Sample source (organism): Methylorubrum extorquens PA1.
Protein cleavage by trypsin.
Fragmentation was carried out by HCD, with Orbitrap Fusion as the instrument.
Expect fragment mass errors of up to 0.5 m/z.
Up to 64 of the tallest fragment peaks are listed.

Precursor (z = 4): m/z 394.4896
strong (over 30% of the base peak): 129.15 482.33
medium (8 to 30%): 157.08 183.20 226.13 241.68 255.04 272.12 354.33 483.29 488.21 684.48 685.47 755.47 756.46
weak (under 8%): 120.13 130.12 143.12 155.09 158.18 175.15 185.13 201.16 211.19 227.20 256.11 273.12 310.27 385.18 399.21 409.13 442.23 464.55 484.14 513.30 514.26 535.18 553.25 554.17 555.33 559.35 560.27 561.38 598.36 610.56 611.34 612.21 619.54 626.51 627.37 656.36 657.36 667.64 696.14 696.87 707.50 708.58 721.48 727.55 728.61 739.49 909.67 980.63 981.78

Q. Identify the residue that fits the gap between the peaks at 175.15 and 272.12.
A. The spacing comes out at 96.97. That corresponds to proline (P), residue mass 97.05.

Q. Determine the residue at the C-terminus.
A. Arginine [R].

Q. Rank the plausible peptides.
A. IAGLDRIEPKPLPR 0.99

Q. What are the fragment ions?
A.
157.08: y1-18 or a2
175.15: y1
185.13: b2
241.68: y4^2
272.12: y2
354.33: y6^2
385.18: y3
482.33: y4
488.21: y13^3
610.56: y5
626.51: b6
707.50: y6
708.58: y6 13C
721.48: b7-18
739.49: b7